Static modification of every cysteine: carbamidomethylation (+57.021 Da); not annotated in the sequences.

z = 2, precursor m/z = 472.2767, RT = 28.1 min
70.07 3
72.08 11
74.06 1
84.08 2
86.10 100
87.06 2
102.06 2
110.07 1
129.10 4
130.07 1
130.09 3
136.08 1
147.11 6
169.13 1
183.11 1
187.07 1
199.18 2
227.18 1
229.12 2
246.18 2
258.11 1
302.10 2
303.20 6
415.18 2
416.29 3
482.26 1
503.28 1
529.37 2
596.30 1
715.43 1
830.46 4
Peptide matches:
  LDIGLVEGK - strong
Modifications: none
Elemental formula: C42H74N10O14
Precursor error: +0.3 ppm
Matched intensity: 78%
Bonds covered: 3 of 8
Source protein: HTH-type transciptional regulator, LysR-family (VSAL_I0678, B6EGE7)
Taxon: Aliivibrio salmonicida
Residues the ladder does not order: I3-G8
Fragment ions: [(72.08, "V immonium"), (84.08, "K-NH3 immonium"), (86.10, "L/I immonium"), (102.06, "E immonium"), (129.10, "y1-H2O"), (130.09, "y1-NH3"), (147.11, "y1"), (187.07, "int EG"), (229.12, "b2"), (715.43, "y7"), (830.46, "y8")]

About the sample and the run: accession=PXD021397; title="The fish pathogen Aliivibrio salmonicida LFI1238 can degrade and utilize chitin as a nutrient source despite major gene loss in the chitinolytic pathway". The material is from Aliivibrio salmonicida LFI1238. The sample: strain: LFI1238; medium: minimal medium with 1% beta-chitin as sole carbon source; time: mid-exponential phase. Proteolytic enzyme: trypsin. Instrument: Q Exactive, HCD.